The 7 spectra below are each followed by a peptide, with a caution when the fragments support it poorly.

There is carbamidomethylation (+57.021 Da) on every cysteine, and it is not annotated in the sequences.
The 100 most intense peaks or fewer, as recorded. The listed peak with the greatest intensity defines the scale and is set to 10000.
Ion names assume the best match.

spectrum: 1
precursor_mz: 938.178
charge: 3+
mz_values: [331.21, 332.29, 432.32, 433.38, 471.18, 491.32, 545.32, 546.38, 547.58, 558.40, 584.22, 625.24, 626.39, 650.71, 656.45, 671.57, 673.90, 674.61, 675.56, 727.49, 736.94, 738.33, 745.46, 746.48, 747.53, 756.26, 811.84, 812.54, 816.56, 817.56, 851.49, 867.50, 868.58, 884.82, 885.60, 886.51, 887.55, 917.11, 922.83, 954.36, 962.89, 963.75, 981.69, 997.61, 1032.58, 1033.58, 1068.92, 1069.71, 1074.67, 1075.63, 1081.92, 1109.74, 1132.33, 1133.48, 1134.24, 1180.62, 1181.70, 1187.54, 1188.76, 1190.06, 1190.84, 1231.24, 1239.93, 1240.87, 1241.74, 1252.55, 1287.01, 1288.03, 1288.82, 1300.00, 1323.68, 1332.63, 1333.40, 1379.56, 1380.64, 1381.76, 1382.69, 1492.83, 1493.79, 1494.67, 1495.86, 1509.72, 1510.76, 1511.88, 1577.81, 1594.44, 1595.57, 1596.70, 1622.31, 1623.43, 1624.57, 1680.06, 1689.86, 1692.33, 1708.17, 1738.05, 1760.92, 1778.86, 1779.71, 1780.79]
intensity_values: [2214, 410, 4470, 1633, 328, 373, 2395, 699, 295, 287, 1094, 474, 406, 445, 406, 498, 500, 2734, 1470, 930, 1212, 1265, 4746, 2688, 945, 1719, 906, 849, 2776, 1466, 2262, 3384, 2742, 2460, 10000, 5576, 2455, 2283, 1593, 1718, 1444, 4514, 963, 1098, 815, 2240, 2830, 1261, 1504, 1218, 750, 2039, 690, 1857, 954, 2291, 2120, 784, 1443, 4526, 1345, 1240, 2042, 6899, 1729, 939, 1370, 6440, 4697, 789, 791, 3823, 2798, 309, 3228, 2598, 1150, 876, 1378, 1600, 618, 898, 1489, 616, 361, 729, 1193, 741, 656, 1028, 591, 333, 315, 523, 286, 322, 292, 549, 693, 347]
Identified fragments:
331.21 y3 +LAK
432.32 y4 +T
545.32 y5 +L
674.61 y6 +E
745.46 y7 +A
816.56 y8 +A
1074.67 y10 +EE
1187.54 y11 +L
1510.76 y14 +PII
756.26 y14 2+
962.89 y18 2+
471.18 b5
584.22 b6 +L
671.57 b7 +S
885.60 b9 +TL
1509.72 b15
811.84 b16 2+ +I
997.61 b19 2+ +LEE
1068.92 b21 2+ +AA
1133.48 b22 2+ +E
1190.06 b23 2+ +L
1332.63 b26 2+ +TLA
656.45 y6-H2O
727.49 y7-H2O
867.50 b9-H2O
1231.24 b24-H2O 2+
1288.03 b25-H2O 2+
1180.62 b12-H2O or b23-H2O 2+
433.38 y4 isotope
546.38 y5 isotope
675.56 y6 isotope
746.48 y7 isotope
817.56 y8 isotope
886.51 b9 isotope
1075.63 y10 isotope
1511.88 y14 isotope
Best hit: QGGIDLSTLPTDTPIILEEAAELTLAK picked at isotope +3
Conf.: 0.99
Next best: none in contention

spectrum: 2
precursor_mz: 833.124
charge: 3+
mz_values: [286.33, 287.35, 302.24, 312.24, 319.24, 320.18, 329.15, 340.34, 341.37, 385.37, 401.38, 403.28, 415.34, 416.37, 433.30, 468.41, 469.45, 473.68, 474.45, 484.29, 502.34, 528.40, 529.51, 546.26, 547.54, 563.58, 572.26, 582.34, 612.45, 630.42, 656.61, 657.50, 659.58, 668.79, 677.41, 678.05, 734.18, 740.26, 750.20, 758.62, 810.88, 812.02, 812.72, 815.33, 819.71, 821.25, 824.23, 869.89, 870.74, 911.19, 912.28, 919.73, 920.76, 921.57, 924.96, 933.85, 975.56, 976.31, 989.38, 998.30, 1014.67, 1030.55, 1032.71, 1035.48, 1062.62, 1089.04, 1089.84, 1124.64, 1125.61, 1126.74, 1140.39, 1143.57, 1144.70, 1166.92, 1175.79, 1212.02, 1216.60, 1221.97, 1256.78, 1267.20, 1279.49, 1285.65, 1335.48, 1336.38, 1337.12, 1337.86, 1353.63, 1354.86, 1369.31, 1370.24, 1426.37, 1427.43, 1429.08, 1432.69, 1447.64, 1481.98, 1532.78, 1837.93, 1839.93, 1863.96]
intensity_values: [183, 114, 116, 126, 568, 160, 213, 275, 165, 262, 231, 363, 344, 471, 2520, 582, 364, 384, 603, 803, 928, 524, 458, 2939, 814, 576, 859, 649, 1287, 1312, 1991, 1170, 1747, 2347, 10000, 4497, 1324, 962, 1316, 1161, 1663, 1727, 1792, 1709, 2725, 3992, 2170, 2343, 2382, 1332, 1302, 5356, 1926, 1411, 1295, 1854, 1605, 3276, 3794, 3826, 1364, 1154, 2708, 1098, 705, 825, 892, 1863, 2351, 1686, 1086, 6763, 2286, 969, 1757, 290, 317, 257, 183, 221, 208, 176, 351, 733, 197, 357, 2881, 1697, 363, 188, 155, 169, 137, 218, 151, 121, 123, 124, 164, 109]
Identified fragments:
319.24 y3 +TAK
433.30 y4 +N
546.26 y5 +L
659.58 y6 +I
1014.67 y9 +QNL
1353.63 y12 +PEL
677.41 y12 2+
734.18 y13 2+ +I
819.71 y15 2+ +GN
869.89 y16 2+ +T
933.85 y18 2+ +GA
998.30 y19 2+ +Q
403.28 b4
502.34 b5 +V
630.42 b6 +Q
1030.55 b11
1143.57 b12 +I
572.26 b12 2+
1837.93 b18
919.73 b18 2+
976.31 b19 2+ +I
1032.71 b20 2+ +L
1089.84 b21 2+ +N
1140.39 b22 2+ +T
1175.79 b23 2+ +A
415.34 y4-H2O
528.40 y5-H2O
924.96 y18-H2O 2+
1124.64 y22-H2O 2+
484.29 b5-H2O
740.26 b8-H2O
1144.70 b12 isotope
Best hit: VMATVQGATGNIPELQNLILNTAK picked at isotope +1
Conf.: 0.99
Next best: none in contention

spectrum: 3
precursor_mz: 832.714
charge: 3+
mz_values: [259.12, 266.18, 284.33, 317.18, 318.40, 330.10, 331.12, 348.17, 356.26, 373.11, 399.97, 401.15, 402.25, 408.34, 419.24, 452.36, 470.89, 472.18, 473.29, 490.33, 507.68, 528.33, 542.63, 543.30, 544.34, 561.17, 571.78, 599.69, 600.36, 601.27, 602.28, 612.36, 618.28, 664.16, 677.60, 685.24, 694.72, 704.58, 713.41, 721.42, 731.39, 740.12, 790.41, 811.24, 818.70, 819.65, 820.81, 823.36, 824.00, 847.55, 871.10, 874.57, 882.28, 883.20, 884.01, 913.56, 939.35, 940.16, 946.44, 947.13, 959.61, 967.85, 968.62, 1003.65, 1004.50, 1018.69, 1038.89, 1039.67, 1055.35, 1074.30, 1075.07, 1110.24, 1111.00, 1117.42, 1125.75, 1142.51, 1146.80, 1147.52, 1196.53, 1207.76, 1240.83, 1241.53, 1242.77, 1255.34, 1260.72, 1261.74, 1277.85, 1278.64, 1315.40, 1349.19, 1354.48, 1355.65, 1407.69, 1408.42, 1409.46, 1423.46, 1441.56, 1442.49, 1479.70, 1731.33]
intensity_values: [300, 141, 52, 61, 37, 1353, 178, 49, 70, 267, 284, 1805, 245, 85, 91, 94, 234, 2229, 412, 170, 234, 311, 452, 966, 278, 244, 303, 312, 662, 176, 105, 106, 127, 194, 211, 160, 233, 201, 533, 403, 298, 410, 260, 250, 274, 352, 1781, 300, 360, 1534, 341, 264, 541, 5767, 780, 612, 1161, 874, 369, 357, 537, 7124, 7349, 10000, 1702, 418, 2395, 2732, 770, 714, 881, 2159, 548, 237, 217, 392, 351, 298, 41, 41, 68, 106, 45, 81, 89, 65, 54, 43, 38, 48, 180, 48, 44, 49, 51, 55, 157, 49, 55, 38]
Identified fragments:
1147.52 y9
704.58 y11 2+ +FI
740.12 y12 2+ +A
790.41 y13 2+ +T
847.55 y14 2+ +N
883.20 y15 2+ +A
939.35 y16 2+ +I
967.85 y17 2+ +G
1003.65 y18 2+ +A
1038.89 y19 2+ +A
1110.24 y21 2+ +AA
561.17 b6
731.39 b8 +GI
401.15 b4-H2O
472.18 b5-H2O
543.30 b6-H2O
600.36 b7-H2O
713.41 b8-H2O
330.10 b3-H2O or y5 2+
402.25 b4-H2O isotope
473.29 b5-H2O isotope
601.27 b7-H2O isotope
Best hit: EM(ox)AAAAGIANTAFIDEPFDHMTR picked at isotope +1
Conf.: 0.90
Next best: EM(ox)AAAAGIAN(deam)TAFIDEPFDHMTR (0.10)

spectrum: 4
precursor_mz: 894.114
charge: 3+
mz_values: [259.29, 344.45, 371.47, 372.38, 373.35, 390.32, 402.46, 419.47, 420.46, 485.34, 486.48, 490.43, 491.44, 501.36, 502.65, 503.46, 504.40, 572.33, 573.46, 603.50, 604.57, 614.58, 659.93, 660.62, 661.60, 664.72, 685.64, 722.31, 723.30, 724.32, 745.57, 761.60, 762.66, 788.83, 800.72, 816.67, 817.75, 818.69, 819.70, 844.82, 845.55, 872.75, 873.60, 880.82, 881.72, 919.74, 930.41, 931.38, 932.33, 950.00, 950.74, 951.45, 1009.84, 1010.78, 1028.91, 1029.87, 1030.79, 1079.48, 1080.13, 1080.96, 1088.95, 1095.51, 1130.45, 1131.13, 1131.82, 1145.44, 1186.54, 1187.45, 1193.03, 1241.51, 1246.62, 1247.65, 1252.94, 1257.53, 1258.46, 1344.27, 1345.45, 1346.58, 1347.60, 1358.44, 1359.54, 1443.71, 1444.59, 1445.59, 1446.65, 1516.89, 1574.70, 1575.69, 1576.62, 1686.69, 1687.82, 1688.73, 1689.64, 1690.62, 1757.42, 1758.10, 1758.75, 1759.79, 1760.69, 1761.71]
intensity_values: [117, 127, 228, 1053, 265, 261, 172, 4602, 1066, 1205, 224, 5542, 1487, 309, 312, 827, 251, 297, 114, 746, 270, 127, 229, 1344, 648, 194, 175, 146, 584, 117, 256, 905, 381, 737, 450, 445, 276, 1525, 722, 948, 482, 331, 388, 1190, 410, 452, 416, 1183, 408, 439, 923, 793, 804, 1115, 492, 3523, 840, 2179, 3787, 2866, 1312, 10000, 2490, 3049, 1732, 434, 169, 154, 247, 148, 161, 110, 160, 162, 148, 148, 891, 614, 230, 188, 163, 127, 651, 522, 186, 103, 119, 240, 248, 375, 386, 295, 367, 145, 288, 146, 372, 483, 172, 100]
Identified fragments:
419.47 y3 +PFR
490.43 y4 +A
603.50 y5 +I
660.62 y6 +G
761.60 y7 +T
818.69 y8 +G
919.74 y9 +T
1088.95 y21 2+
390.32 b3 +EM(ox)L
503.46 b4 +L
1575.69 b14
844.82 b15 2+ +L
1759.79 b16 +A
880.82 b16 2+
931.38 b17 2+ +T
1009.84 b19 2+ +GT
1095.51 b21 2+ +GI
1130.45 b22 2+ +A
800.72 y8-H2O
372.38 b3-H2O
485.34 b4-H2O
950.74 b18-H2O 2+
1029.87 b20-H2O 2+
373.35 b3-H2O isotope
420.46 y3 isotope
486.48 b4-H2O isotope
491.44 y4 isotope
504.40 b4 isotope
604.57 y5 isotope
661.60 y6 isotope
762.66 y7 isotope
819.70 y8 isotope
1576.62 b14 isotope
1760.69 b16 isotope
Best hit: EM(ox)LLPDDEDATVVMLATGTGIAPFR picked at isotope +2
Conf.: 0.90
Next best: none in contention

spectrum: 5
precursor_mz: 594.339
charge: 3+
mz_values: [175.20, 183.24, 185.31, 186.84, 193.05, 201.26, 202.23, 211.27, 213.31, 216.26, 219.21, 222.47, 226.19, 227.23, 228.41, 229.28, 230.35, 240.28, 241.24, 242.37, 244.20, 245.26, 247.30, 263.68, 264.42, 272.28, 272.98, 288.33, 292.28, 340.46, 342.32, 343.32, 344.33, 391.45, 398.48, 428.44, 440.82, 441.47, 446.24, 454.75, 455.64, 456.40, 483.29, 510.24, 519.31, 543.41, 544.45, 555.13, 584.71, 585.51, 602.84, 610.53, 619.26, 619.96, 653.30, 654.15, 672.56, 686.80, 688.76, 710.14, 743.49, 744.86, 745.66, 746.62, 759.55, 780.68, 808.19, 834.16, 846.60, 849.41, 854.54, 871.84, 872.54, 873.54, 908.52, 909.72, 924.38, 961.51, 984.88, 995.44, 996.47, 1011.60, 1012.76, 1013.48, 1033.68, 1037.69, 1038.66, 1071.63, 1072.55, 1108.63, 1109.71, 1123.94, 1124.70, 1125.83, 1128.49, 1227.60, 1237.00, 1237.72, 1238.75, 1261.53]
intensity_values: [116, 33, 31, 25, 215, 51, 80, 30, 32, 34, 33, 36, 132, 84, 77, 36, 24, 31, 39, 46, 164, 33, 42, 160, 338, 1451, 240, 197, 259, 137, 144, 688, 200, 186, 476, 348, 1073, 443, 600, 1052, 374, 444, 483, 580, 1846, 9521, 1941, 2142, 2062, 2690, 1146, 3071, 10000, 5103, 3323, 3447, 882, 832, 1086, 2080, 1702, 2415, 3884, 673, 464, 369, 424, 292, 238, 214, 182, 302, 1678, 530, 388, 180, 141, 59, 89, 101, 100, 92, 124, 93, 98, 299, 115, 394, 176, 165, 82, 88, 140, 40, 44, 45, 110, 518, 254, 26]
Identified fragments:
543.41 y5
272.28 y5 2+
672.56 y6 +E
743.49 y7 +A
872.54 y8 +E
483.29 b5
398.48 b8 2+ +TNP
908.52 b9 +L
454.75 b9 2+
1037.69 b10 +E
519.31 b10 2+
555.13 b11 2+ +A
1237.72 b12 +E
619.26 b12 2+
610.53 b12-H2O 2+
544.45 y5 isotope
873.54 y8 isotope
909.72 b9 isotope
1038.66 b10 isotope
1238.75 b12 isotope
Best hit: KIIGATNPLEAEPGTIR picked at isotope +1
Conf.: 0.99
Next best: none in contention

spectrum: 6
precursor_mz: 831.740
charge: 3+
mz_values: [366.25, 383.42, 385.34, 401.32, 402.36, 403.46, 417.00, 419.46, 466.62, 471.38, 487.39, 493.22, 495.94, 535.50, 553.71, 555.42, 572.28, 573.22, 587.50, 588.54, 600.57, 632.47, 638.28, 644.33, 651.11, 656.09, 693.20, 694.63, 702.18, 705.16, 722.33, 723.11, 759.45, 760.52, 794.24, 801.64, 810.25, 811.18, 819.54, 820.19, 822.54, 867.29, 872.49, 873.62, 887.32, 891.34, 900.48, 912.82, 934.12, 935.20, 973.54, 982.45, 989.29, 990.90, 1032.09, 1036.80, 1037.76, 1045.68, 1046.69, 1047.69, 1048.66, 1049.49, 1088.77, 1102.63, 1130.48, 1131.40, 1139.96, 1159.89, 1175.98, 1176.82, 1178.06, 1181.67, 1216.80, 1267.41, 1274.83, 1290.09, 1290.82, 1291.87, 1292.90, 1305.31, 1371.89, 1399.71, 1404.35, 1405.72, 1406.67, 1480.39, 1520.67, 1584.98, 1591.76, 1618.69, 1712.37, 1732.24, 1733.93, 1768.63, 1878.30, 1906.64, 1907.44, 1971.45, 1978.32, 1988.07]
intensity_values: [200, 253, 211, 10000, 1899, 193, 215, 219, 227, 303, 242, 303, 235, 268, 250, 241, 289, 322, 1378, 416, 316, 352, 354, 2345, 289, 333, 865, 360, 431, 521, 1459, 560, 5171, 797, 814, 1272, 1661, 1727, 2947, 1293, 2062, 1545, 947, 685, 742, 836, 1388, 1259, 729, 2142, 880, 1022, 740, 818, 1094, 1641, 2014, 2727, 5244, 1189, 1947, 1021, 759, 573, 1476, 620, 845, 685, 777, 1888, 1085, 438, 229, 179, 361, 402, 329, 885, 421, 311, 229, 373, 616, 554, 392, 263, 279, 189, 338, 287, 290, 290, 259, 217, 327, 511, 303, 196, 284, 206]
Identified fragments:
401.32 y3 +PER
587.50 y4 +W
644.33 y5 +G
759.45 y6 +D
872.49 y7 +L
973.54 y8 +T
487.39 y8 2+
722.33 y12 2+
493.22 b4
693.20 b6 +AE
822.54 b7 +E
1048.66 b9 +LL
1176.82 b10 +Q
1291.87 b11 +D
867.29 b15 2+
891.34 y15-H2O 2+
801.64 b14-H2O 2+
1130.48 y19-H2O 2+ or y19-NH3 2+
402.36 y3 isotope
588.54 y4 isotope
760.52 y6 isotope
873.62 y7 isotope
1049.49 b9 isotope
1292.90 b11 isotope
Best hit: ITDYAEELLQDLNTLDGWPER picked at isotope +2
Conf.: 0.80
Next best: ITDYAEELLQDLN(deam)TLDGWPER picked at isotope +1 (0.20)

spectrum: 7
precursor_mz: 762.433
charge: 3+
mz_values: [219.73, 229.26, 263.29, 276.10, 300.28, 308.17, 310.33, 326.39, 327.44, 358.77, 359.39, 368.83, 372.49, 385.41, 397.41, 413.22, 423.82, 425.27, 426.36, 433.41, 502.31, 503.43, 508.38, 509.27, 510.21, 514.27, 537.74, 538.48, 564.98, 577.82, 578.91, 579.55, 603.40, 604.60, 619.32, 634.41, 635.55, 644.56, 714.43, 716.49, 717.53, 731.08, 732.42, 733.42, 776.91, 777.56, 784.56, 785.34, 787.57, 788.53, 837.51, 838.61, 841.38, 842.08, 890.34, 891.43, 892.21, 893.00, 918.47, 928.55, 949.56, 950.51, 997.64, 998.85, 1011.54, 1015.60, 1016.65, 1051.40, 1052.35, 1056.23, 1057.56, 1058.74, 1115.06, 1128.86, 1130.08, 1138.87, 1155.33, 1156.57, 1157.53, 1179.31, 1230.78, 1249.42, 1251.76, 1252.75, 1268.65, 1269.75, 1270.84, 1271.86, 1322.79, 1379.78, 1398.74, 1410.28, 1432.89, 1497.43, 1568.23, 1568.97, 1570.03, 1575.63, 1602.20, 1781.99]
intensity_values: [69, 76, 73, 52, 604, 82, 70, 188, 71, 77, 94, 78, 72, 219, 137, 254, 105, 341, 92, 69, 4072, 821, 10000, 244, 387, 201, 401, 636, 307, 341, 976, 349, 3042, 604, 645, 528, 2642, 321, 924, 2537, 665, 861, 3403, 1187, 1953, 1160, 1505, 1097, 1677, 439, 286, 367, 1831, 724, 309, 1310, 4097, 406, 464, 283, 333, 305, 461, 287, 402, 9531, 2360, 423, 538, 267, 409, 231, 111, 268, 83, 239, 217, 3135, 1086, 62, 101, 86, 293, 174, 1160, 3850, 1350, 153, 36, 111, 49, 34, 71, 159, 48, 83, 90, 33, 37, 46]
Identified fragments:
502.31 y4
603.40 y5 +T
716.49 y6 +I
787.57 y7 +A
918.47 y8 +M
1015.60 y9 +P
508.38 y9 2+
564.98 y10 2+ +I
776.91 y14 2+
890.34 y16 2+ +LL
619.32 b6
732.42 b7 +L
928.55 b9 +PV
1156.57 b11 +EV
578.91 b11 2+
1269.75 b12 +I
635.55 b12 2+
841.38 b16 2+
892.21 b17 2+ +T
997.64 y9-H2O
714.43 b7-H2O
1251.76 b12-H2O
503.43 y4 isotope
604.60 y5 isotope
717.53 y6 isotope
733.42 b7 isotope
788.53 y7 isotope
1016.65 y9 isotope
1157.53 b11 isotope
1252.75 b12-H2O isotope
1270.84 b12 isotope
Best hit: LGSTFLLPVEVIPMAITPVMR picked at isotope +1
Conf.: 0.99
Next best: none in contention

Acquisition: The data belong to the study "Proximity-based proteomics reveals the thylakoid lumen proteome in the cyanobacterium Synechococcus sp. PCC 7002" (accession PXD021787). Species listed for the study: Synechococcus sp. and Picosynechococcus sp. PCC 7002. Enzyme: trypsin. The experiment used Q Exactive HF-X as its mass spectrometer. Low-resolution MS/MS; allow 0.5 m/z on fragment masses.